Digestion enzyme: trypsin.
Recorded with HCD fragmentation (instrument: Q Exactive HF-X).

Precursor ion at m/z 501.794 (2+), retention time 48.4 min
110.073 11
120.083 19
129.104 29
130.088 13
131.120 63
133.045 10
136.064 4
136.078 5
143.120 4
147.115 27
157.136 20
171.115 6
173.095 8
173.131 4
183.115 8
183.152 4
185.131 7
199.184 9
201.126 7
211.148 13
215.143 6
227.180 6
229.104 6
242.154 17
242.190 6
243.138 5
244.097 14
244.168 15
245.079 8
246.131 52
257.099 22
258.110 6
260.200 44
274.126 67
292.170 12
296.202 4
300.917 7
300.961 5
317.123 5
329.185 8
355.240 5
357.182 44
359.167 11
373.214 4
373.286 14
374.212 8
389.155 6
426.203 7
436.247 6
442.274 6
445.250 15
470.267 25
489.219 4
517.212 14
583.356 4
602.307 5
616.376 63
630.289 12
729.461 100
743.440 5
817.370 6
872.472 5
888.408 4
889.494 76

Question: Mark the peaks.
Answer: y1 at 147.12, y2 at 260.20, y3 at 373.29, y6 at 616.38, y7 at 729.46, y8 at 889.49, y8^2 at 445.25, b2 at 274.13, y1-18 at 129.10, y1-17 at 130.09, y2-18 at 242.19, y8-17 at 872.47, y8-18^2 at 436.25, a2 at 246.13, int AI-28 at 157.14, int AI at 185.13, int IL-28 at 199.18, int IL at 227.18, int GAI at 242.15, int DGA at 244.10, int GAIL at 355.24, int IDGA at 357.18, int C[Carbamidomethyl]ID at 389.16, imm. C(cam) at 133.05

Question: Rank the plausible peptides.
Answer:
  IC[Carbamidomethyl]IDGAILK [confident]

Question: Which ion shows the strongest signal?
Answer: m/z 729.461 is identified as y7, representing the last 7 residues (IDGAILK), charge 1+.

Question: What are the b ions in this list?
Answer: b2.

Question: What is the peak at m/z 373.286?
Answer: The peak at m/z 373.286 is assigned to y3, which represents the last 3 residues (ILK), charge 1+.

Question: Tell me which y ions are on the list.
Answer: y1, y2, y3, y6, y7 and y8.